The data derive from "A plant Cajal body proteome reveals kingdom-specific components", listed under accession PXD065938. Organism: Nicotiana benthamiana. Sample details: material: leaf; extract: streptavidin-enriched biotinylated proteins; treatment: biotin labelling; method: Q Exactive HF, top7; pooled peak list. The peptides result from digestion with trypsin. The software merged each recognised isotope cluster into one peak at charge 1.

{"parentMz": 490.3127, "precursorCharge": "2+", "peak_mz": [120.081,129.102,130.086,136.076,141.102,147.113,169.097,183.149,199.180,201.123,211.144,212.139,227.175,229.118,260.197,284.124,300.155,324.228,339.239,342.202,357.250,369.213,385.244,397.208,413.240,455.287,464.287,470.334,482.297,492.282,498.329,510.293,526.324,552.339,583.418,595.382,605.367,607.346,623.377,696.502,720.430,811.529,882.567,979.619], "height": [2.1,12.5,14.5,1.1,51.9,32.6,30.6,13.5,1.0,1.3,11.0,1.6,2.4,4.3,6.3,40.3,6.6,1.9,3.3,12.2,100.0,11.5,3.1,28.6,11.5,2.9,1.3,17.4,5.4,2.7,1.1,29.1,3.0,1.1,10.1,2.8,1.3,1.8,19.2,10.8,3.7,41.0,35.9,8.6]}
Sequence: PADLIIPIK
Probability: 0.99
Alternatives: -
Modifications: none
Molecular formula: C47H82N10O12
Calculated mass: 978.6114 Da
Precursor mass error: -0.5 ppm
Intensity explained: 97%
Cleavages seen: 8 of 8
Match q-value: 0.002
Protein match: Peptide-N4-(N-acetyl-beta- glucosaminyl)asparagine amidase A-like (LOC104220039, A0A1U7W3D8)
Interpreted peaks: 129.102 y1-H2O, 130.086 y1-NH3, 141.102 a2, 147.113 y1, 169.097 b2, 183.149 int(IP-CO), 199.180 int(LI-CO), 201.123 int(DL-CO), 211.144 int(IP), 227.175 int(LI), 229.118 int(DL), 260.197 y2, 284.124 b3, 300.155 int(ADL), 324.228 int(IIP), 339.239 y3-H2O, 342.202 int(DLI), 357.250 y3, 369.213 a4, 397.208 b4, 413.240 int(ADLI), 455.287 int(DLII), 470.334 y4, 482.297 a5, 492.282 b5-H2O, 510.293 b5, 583.418 y5, 595.382 a6, 605.367 b6-H2O, 623.377 b6, 696.502 y6, 720.430 b7, 811.529 y7, 882.567 y8, 979.619 prec